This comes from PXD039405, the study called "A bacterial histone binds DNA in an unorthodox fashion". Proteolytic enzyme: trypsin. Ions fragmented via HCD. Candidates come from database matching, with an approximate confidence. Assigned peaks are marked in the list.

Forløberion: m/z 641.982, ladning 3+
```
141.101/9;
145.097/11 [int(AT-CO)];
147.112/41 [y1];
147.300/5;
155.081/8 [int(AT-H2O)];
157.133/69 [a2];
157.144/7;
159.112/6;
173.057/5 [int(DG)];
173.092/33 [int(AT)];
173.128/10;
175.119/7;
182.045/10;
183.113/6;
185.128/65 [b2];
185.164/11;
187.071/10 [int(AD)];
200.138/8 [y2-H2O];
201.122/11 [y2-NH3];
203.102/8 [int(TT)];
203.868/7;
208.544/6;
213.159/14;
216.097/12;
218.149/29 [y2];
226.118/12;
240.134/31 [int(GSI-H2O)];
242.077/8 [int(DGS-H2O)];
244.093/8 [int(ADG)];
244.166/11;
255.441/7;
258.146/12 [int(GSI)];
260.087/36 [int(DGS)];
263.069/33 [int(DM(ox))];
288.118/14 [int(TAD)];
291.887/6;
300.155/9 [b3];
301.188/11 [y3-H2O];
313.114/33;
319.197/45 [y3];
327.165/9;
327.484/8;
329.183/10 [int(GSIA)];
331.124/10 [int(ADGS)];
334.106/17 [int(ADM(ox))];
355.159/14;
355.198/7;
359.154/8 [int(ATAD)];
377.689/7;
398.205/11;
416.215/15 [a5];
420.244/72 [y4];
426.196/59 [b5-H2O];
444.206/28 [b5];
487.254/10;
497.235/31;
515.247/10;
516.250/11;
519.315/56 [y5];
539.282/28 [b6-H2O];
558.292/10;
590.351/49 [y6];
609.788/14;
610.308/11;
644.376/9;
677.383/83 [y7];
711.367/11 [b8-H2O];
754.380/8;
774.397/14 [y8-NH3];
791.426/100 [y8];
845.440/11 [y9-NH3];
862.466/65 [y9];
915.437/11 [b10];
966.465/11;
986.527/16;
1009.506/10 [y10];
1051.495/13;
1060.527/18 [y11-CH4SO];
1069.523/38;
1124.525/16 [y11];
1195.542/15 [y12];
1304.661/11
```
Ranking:
- IADGSIATADM(ox)ANSAVTTAK: 99%
Mods: oxidation on M11 | Calculated mass: 1922.9255 Da | Bond coverage: 15 of 19 | Taxon: Bdellovibrio bacteriovorus | Residues the ladder does not order: I1-A2, G4-S5, I6-T8